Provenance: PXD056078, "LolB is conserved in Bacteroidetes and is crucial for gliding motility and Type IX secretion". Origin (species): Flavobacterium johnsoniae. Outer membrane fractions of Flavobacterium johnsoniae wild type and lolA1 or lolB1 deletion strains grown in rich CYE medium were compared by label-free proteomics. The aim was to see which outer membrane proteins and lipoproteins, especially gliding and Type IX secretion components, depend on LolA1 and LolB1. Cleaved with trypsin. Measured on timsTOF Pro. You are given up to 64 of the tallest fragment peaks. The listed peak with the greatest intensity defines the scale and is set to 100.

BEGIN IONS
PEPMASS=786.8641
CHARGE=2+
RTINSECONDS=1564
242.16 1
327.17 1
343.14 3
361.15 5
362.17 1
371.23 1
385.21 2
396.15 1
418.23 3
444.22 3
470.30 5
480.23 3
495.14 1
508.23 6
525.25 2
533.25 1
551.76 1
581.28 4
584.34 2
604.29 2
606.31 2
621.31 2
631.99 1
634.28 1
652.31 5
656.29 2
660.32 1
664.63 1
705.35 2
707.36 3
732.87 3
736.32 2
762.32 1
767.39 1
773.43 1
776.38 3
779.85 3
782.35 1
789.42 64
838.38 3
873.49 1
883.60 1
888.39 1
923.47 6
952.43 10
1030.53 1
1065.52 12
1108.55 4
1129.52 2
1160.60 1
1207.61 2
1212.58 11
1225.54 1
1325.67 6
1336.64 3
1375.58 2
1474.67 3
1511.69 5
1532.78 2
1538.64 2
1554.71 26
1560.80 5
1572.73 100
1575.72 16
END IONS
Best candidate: C[Carbamidomethyl]SLFINGEAHGPDR, very high
Theoretical neutral mass: 1571.7151 Da; Error: -0.9 ppm; Intensity explained: 47%; Bonds covered: 8 of 13; Observed mass: 1571.714 Da; Specificity: one end was not made by the enzyme; Residues whose order the peaks leave open: C1-S2, G7-E8, G11-R14
What each peak is:
  444.22 y(4)
  581.28 y(5)
  652.31 y(6)
  838.38 y(8)
  952.43 y(9)
  1065.52 y(10)
  533.25 y(10)++
  1212.58 y(11)
  1325.67 y(12)
  361.15 b(3)
  508.23 b(4)
  621.31 b(5)
  1129.52 b(10)
  343.14 b(3)-H2O
  480.23 a(4)
  1572.73 precursor